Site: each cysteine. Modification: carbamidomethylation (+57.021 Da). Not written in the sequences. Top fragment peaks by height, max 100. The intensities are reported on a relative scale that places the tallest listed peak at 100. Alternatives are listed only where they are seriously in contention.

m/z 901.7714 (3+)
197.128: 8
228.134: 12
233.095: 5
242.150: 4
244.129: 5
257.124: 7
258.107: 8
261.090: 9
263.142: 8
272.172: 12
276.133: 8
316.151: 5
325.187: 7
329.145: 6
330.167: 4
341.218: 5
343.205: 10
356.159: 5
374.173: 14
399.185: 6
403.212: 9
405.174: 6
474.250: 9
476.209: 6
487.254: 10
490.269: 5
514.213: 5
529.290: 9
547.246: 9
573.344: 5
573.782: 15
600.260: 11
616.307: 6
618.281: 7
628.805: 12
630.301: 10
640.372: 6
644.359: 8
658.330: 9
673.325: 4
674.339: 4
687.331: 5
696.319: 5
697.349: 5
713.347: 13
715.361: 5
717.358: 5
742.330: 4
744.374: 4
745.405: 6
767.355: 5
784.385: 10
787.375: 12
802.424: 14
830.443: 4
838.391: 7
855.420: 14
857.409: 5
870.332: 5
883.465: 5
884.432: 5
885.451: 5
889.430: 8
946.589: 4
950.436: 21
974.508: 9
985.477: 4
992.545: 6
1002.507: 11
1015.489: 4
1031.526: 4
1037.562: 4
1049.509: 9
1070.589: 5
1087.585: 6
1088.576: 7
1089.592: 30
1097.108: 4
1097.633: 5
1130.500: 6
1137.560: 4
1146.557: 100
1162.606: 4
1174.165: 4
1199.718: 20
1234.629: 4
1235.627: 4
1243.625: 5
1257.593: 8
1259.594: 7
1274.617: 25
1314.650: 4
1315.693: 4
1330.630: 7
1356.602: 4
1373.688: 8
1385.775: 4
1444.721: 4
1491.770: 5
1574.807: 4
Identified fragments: y3+ +PMR 403.212 | y4+ +A 474.250 | y6+ +GI 644.359 | y7+ +T 745.405 | y8+ +G 802.424 | y10+ +AT 974.508 | y11+ +L 1087.585 | y12+ +M[Oxidation] 1234.629 | b2+ +EM 261.090 | b3+ +L 374.173 | b4+ +L 487.254 | b12+ 1356.602 | y9-H2O+ 885.451 | b3-H2O+ 356.159 | a2+ 233.095 | y12+ 13C 1235.627
Best candidate: EMLLPDDEDANIIM[Oxidation]LATGTGIAPMR, 0.90
Modified residues: oxidation on M14; Elemental formula: C114H191N29O40S3; Theoretical neutral mass: 2702.2965 Da; Error: -1.5 ppm; Bond coverage: 12 of 24; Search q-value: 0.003; Order taken from the database: E1-M2, P5-I12, A16-T17, G20-I21, P23-R25

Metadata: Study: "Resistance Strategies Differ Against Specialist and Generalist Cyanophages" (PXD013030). Recorded for this sample: organism: Synechococcus; treatment: cyanophage infection. Cleaved with trypsin. Spectra from Q Exactive, fragmentation method HCD.